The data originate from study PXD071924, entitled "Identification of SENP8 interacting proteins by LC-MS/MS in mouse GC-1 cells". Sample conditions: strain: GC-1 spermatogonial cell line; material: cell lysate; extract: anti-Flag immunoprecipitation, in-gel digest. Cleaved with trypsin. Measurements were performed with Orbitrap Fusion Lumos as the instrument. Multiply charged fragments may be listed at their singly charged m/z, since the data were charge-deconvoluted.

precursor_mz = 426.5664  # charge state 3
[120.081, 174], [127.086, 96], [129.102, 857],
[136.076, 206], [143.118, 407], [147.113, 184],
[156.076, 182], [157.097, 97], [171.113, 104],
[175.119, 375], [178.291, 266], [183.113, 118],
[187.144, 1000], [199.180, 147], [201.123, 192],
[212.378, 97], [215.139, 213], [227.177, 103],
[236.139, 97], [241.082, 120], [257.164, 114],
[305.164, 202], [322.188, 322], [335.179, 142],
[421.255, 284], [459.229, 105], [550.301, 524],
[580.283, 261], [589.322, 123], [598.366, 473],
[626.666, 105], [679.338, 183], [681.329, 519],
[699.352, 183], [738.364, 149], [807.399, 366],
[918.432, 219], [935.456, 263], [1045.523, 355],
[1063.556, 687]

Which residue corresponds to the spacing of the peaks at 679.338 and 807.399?
The separation is 128.061, consistent with glutamine (Q) at residue mass 128.059.

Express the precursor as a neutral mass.
1276.677 Da, from (m/z − 1.00728) × 3.

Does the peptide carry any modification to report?
No modifications to list.

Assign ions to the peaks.
120.081 [imm F]; 175.119 [y1]; 187.144 [a2]; 215.139 [b2]; 305.164 [y2-NH3]; 322.188 [y2]; 421.255 [y3]; 459.229 [y7-H2O++]; 550.301 [y4]; 679.338 [y5]; 807.399 [y6]; 918.432 [y7-NH3]; 935.456 [y7]; 1063.556 [y8]

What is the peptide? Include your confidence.
TLKQQEEVFR, 0.99

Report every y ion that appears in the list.
y1, y2, y3, y4, y5, y6, y7 and y8.